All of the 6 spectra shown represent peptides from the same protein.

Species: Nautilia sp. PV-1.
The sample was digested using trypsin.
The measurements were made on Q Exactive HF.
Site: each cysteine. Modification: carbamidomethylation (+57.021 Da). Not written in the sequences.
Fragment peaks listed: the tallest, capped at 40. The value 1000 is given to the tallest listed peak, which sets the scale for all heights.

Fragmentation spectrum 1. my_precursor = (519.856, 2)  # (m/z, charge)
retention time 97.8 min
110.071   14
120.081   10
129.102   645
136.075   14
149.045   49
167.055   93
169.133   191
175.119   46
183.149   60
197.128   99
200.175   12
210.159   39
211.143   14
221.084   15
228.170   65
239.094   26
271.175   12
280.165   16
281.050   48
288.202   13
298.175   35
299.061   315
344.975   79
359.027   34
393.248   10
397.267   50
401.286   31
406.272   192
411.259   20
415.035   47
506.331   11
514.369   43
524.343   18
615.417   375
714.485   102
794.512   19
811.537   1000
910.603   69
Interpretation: KVPVTILLR (prob. 0.99)
Peak identities: 175.119: y1+, 288.202: y2+, 401.286: y3+, 514.369: y4+, 615.417: y5+, 714.485: y6+, 811.537: y7+, 406.272: y7++, 910.603: y8+, 228.170: b2+, 271.175: y2-NH3+, 794.512: y7-NH3+, 397.267: y7-H2O++, 210.159: b2-H2O+, 211.143: b2-NH3+, 200.175: a2+, 169.133: internal VP-CO, 197.128: internal VP, 280.165: internal PVT-H2O, 298.175: internal PVT, 411.259: internal PVTI, 524.343: internal PVTIL

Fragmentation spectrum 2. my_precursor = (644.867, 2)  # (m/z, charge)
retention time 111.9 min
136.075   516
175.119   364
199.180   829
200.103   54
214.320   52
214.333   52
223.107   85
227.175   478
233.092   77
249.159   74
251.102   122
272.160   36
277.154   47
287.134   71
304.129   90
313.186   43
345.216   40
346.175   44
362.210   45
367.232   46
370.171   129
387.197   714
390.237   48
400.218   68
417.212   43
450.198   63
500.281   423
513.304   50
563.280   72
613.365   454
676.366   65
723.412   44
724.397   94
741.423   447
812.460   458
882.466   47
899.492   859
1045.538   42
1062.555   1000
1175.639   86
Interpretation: LLYSAQIIPDR (prob. 0.99)
Peak identities: 175.119: y1+, 387.197: y3+, 500.281: y4+, 613.365: y5+, 741.423: y6+, 812.460: y7+, 899.492: y8+, 1062.555: y9+, 1175.639: y10+, 227.175: b2+, 390.237: b3+, 676.366: b6+, 370.171: y3-NH3+, 723.412: y6-H2O+, 724.397: y6-NH3+, 362.210: y6-H2O++, 882.466: y8-NH3+, 1045.538: y9-NH3+, 199.180: a2+, 200.103: internal AQ, 223.107: internal YS-CO, 233.092: internal YS-H2O, 249.159: internal LY-CO, 251.102: internal YS, 277.154: internal LY, 287.134: internal SAQ, 313.186: internal AQI, 400.218: internal SAQI, 450.198: internal YSAQ, 136.075: imm(Y)

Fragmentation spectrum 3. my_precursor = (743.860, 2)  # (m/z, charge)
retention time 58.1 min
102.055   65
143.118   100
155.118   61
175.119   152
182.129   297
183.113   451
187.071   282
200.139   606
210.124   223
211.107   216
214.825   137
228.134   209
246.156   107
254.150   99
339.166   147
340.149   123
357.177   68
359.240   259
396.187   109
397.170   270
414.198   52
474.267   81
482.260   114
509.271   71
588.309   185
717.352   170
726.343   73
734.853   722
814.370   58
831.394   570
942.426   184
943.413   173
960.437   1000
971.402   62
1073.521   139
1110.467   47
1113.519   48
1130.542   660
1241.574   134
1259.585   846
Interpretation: QVEGIENENDLAR (prob. 0.99)
Peak identities: 175.119: y1+, 246.156: y2+, 359.240: y3+, 474.267: y4+, 588.309: y5+, 717.352: y6+, 831.394: y7+, 960.437: y8+, 1073.521: y9+, 1130.542: y10+, 1259.585: y11+, 228.134: b2+, 357.177: b3+, 414.198: b4+, 1241.574: b11+, 814.370: y7-NH3+, 942.426: y8-H2O+, 943.413: y8-NH3+, 1113.519: y10-NH3+, 210.124: b2-H2O+, 211.107: b2-NH3+, 339.166: b3-H2O+, 340.149: b3-NH3+, 396.187: b4-H2O+, 397.170: b4-NH3+, 509.271: b5-H2O+, 1110.467: b10-H2O+, 200.139: a2+, 734.853: prec-H2O++, 187.071: internal EG, 102.055: imm(E)

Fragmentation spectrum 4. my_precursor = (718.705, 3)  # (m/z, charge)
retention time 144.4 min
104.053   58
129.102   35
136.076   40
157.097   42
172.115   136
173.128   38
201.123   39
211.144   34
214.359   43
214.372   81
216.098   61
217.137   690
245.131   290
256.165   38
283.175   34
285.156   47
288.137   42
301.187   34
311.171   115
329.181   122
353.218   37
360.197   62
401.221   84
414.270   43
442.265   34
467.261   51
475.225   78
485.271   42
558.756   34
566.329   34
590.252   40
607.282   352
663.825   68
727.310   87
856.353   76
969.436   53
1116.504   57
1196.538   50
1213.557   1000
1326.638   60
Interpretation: MIVGVGASLIPFLEHDDANR (prob. 0.99)
Peak identities: 360.197: y3+, 475.225: y4+, 590.252: y5+, 727.310: y6+, 856.353: y7+, 969.436: y8+, 1116.504: y9+, 558.756: y9++, 1213.557: y10+, 607.282: y10++, 1326.638: y11+, 663.825: y11++, 245.131: b2+, 401.221: b4+, 1196.538: y10-NH3+, 217.137: a2+, 129.102: internal VG-CO, 157.097: internal VG, 173.128: internal SL-CO, 201.123: internal SL, 211.144: internal IP, 216.098: internal GAS, 256.165: internal VGV, 285.156: internal GVGA, 329.181: internal GASL, 104.053: imm(M)

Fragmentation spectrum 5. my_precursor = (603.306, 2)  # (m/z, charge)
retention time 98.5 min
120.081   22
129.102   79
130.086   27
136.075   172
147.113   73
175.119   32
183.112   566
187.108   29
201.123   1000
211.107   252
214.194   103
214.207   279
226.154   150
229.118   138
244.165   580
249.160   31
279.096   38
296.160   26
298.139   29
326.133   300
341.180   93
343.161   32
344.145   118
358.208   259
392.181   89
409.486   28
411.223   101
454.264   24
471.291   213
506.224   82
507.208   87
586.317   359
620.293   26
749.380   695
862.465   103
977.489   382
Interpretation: EVDLYDLNPK (prob. 0.99)
Peak identities: 147.113: y1+, 244.165: y2+, 358.208: y3+, 471.291: y4+, 586.317: y5+, 749.380: y6+, 862.465: y7+, 977.489: y8+, 229.118: b2+, 344.145: b3+, 620.293: b5+, 129.102: y1-H2O+, 130.086: y1-NH3+, 226.154: y2-H2O+, 341.180: y3-NH3+, 454.264: y4-NH3+, 211.107: b2-H2O+, 326.133: b3-H2O+, 201.123: a2+, 279.096: internal YD, 343.161: internal DLN, 392.181: internal DLY, 506.224: internal YDLN, 507.208: internal DLYD, 136.075: imm(Y)

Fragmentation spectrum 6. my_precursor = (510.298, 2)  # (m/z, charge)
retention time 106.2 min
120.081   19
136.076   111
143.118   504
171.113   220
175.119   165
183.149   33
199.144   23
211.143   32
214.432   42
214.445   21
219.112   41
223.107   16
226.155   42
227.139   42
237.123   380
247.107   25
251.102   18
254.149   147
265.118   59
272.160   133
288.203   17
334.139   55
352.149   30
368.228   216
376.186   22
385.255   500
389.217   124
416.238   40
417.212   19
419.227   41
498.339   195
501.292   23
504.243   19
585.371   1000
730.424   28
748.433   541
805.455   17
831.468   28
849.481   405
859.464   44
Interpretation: GLTYSIPIR (prob. 0.99)
Peak identities: 175.119: y1+, 288.203: y2+, 385.255: y3+, 498.339: y4+, 585.371: y5+, 748.433: y6+, 849.481: y7+, 171.113: b2+, 272.160: b3+, 368.228: y3-NH3+, 730.424: y6-H2O+, 831.468: y7-H2O+, 416.238: y7-H2O++, 254.149: b3-H2O+, 417.212: b4-H2O+, 504.243: b5-H2O+, 143.118: a2+, 501.292: prec-H2O++, 183.149: internal IP-CO, 211.143: internal IP, 223.107: internal YS-CO, 237.123: internal TY-CO, 247.107: internal TY-H2O, 251.102: internal YS, 265.118: internal TY, 334.139: internal TYS-H2O, 352.149: internal TYS, 136.076: imm(Y)

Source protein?
DNA-directed RNA polymerase subunit beta (rpoB, B9L7J6, Nautilia profundicola).

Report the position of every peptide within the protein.
GLTYSIPIR (89-97), LLYSAQIIPDR (171-181), KVPVTILLR (204-212), QVEGIENENDLAR (362-374), EVDLYDLNPK (662-671), MIVGVGASLIPFLEHDDANR (672-691).

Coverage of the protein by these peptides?
Of 1379 residues, they cover 72 (5%).